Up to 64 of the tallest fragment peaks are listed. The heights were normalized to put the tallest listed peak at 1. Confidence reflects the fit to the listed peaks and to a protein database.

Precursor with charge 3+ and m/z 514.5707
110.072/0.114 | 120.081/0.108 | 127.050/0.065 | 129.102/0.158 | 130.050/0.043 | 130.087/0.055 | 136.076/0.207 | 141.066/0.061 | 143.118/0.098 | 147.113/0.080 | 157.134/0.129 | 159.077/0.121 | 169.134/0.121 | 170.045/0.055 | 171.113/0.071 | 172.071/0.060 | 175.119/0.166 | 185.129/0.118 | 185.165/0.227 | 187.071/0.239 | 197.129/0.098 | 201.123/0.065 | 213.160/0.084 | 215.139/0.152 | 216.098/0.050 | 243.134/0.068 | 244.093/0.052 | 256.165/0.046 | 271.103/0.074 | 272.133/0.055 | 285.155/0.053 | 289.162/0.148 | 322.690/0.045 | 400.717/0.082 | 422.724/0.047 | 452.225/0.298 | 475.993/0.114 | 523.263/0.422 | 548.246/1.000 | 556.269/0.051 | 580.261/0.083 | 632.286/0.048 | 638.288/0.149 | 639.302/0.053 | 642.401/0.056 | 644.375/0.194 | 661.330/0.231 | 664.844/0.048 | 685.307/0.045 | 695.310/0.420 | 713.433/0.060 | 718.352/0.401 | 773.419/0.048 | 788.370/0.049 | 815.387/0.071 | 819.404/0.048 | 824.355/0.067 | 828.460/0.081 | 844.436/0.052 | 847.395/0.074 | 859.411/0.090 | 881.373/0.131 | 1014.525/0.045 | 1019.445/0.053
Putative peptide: REFDIGEGDAYNR - 60%; or REFDLGEGDAYNR - 35%
These differ only by I and L, which have the same mass.
Peak labels (first sequence): immonium F = 120.081, immonium Y = 136.076, int(IG-CO) = 143.118, int(GE-CO) = 159.077, int(IG) = 171.113, y(1)+ = 175.119, int(GE) = 187.071, int(GEG) = 244.093, y(2)-NH3+ = 272.133, y(2)+ = 289.162, y(3)+ = 452.225, y(4)+ = 523.263, b(4)+ = 548.246, y(5)+ = 638.288, b(5)+ = 661.330, y(6)+ = 695.310, b(6)+ = 718.352, a(7)+ = 819.404, y(7)+ = 824.355, b(7)+ = 847.395, y(8)+ = 881.373, b(9)+ = 1019.445

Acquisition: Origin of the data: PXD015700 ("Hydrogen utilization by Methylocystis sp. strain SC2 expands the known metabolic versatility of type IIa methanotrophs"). The sample was sourced from Methylocystis hydrogenophila. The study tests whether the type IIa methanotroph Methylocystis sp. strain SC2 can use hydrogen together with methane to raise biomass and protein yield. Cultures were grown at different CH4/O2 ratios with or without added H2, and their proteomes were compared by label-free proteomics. Sample conditions: strain: SC2; material: cells. The peptides result from digestion with trypsin. Note that the instrument was Q Exactive.